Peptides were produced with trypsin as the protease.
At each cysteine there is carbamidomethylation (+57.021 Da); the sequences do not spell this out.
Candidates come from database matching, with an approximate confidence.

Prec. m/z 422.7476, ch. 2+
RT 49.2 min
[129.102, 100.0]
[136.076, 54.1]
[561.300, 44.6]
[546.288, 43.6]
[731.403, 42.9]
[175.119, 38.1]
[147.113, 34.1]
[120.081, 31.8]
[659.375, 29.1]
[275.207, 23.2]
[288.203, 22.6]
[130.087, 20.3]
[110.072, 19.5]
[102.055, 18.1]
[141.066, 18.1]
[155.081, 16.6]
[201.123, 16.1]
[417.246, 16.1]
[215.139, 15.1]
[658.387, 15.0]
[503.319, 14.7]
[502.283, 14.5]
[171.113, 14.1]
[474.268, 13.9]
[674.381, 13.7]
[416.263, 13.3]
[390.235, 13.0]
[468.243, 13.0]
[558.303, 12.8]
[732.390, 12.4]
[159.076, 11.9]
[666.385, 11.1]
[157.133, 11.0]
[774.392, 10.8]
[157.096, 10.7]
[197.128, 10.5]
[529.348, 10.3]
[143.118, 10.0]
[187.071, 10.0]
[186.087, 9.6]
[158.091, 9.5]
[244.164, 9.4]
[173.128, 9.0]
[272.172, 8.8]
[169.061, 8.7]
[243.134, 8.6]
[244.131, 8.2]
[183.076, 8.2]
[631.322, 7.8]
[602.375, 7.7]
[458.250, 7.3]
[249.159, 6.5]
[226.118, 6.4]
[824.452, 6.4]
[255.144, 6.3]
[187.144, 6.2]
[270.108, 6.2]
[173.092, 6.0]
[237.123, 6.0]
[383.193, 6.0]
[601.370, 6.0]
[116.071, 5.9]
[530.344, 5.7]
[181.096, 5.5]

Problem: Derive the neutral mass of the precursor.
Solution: Subtract 1.00728 from the m/z and multiply the result by 2: 843.481 Da.

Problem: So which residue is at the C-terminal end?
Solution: That is arginine (R).

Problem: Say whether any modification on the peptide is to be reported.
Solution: None.

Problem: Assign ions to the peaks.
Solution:
175.119  y(1)+ +R
272.172  y(2)+ +P
474.268  y(4)+ +TT
561.300  y(5)+ +S
674.381  y(6)+ +L
731.403  y(7)+ +G
171.113  b(2)+ +LG
158.091  y(1)-NH3+
255.144  y(2)-NH3+
143.118  a(2)+

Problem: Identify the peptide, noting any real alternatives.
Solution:
1. LGLSTTPR [0.99]